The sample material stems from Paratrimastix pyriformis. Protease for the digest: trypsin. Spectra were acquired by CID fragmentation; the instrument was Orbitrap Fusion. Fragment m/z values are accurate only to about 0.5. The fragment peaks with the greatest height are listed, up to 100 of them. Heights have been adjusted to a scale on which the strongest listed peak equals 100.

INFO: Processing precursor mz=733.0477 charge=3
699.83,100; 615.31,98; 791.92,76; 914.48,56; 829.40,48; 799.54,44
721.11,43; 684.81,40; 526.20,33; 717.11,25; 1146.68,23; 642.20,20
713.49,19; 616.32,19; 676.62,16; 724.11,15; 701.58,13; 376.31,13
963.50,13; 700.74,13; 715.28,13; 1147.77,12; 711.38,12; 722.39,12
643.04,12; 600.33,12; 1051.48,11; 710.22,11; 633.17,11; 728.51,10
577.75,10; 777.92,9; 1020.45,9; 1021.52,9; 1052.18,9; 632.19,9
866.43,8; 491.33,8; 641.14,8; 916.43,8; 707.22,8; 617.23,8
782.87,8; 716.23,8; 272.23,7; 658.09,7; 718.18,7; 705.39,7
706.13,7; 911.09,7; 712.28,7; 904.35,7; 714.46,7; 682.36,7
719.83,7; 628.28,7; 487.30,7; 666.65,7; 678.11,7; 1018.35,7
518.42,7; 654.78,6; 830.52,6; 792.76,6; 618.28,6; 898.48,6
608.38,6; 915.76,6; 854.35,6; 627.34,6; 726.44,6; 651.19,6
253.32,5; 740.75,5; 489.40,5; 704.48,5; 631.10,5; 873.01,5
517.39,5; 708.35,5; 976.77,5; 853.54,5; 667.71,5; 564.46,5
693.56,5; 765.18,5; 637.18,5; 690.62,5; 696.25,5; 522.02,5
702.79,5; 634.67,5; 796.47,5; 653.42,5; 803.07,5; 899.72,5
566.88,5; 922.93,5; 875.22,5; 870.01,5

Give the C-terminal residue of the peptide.
R = arginine.

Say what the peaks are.
y2 +PR (272.23), y5 +PFV (615.31), y6 +L (728.51), y8 +DA (914.48), y9 +H (1051.48), y9²⁺ (526.20), y11²⁺ +TE (641.14), y12²⁺ +S (684.81), b2 +(+229.16)-WA (487.30), b3 +L (600.33), b5 +ND (829.40), b6 +S (916.43), b8 +TE (1146.68), b9²⁺ +H (642.20), b10²⁺ +D (699.83), b12²⁺ +AL (791.92), b15²⁺ +PFV (963.50), y6-NH3 (711.38), b6-H2O (898.48), y7 or y14²⁺ (799.54), y5 iso1 (616.32), y6-NH3 iso1 (712.28), b5 iso1 (830.52), b8 iso1 (1147.77)

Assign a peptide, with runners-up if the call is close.
(+229.16)-WALNDSTEHDALPFVPR
Estimated probability: 99%